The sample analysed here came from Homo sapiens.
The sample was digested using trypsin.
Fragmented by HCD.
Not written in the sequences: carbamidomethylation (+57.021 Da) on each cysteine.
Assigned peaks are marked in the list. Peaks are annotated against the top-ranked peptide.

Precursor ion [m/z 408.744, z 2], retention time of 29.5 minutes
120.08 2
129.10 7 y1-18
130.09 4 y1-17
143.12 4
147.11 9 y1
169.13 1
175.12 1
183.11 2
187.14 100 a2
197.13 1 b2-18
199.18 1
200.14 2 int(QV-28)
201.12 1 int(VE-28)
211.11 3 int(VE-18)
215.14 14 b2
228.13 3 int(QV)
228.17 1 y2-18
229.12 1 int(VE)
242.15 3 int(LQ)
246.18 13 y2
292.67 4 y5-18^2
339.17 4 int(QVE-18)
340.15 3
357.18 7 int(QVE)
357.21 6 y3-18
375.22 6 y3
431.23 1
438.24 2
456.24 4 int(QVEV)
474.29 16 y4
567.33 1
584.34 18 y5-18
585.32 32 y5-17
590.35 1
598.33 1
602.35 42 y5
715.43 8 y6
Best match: TLQVEVK, 99%
Share of listed intensity explained: 94%
Cleavages seen: 6 of 6
From protein: Lebercilin-like protein (LCA5L, O95447)
Residues: 312-318
Organism: Homo sapiens
Neutral mass: 815.473 Da
Order taken from the database: none